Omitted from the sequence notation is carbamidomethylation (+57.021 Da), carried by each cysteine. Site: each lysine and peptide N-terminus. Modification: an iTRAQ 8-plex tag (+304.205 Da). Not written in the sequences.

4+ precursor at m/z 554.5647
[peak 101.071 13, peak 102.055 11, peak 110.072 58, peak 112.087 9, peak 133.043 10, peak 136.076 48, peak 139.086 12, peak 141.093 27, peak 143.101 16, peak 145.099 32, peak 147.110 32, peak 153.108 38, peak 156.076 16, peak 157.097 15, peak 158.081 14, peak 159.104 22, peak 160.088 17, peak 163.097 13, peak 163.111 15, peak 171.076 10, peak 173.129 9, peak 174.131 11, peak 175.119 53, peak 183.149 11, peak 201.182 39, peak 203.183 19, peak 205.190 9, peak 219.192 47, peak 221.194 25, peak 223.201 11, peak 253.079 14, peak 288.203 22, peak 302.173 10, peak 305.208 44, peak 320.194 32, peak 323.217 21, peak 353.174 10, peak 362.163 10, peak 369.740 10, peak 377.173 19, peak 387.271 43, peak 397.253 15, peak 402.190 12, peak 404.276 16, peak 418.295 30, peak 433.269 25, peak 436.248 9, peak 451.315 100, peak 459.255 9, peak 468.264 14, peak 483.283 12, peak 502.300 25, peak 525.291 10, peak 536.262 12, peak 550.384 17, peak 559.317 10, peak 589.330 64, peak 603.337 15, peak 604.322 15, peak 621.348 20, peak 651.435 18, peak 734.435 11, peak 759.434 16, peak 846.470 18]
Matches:
- QTSLNSATSELQTVK (fairly confident, 90%)
Modified residues: only the fixed ones
Molecular formula: C80[13C]14H163N25[15N]2O33
Calculated mass: 2214.2317 Da
Matched intensity: 19%
Backbone bonds with an ion: 6 of 14
Taxon: Penaeus vannamei
Order taken from the database: T2-S3, N5-Q12
Peak assignments:
ion	m/z
immonium Q	101.071
immonium E	102.055
b1	433.269
y1	451.315
y6-H2O 2+	502.300
y2	550.384
b3-H2O	603.337
b3-NH3	604.322
b3	621.348
y3	651.435
b4	734.435

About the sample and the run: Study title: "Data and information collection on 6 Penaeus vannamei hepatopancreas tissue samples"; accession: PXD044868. Source species: Penaeus vannamei. Sample conditions: material: hepatopancreas; treatment: white spot syndrome virus infection; time: 12 h post infection. Digestion: trypsin. For these measurements the instrument was Q Exactive HF.